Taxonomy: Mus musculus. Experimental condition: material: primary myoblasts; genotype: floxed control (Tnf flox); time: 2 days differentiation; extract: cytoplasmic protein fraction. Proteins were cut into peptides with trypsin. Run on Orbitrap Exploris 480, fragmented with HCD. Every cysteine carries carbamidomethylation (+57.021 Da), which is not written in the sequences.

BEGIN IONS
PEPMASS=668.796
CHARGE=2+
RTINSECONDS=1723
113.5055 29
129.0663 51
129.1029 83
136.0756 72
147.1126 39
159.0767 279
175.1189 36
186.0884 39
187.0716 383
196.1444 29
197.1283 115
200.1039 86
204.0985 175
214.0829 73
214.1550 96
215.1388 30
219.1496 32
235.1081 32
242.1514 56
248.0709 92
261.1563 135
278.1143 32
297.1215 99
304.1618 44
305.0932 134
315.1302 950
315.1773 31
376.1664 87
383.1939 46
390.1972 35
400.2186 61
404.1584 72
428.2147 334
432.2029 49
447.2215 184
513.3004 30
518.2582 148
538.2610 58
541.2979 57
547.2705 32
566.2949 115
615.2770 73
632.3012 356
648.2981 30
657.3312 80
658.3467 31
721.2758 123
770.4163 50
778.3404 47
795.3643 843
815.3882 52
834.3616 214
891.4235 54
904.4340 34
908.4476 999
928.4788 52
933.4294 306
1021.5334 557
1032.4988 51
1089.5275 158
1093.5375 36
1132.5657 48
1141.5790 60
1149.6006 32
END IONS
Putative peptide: SCGVVLCEPCR (confidence 90%)
Modifications: only the fixed ones
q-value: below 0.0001
Protein: E3 ubiquitin-protein ligase TRIM32 (Trim32, Q8CH72)
Precursor neutral mass: 1335.577 Da
Assigned peaks:
mz,ion
175.1189,y1
432.2029,y3
721.2758,y5
834.3616,y6
933.4294,y7
1032.4988,y8
1089.5275,y9
248.0709,b2
305.0932,b3
404.1584,b4
376.1664,a4
Another precursor seems to contribute: DAQILYNAGENK, 2+, precursor 668.33. Ions: y1 147.1126, b2 187.0716, y2 261.1563, b3 315.1302, y3 390.1972, b4 428.2147, y4 447.2215, y5 518.2582, b5 541.2979, y6 632.3012, y7 795.3643, y8 908.4476, y9 1021.5334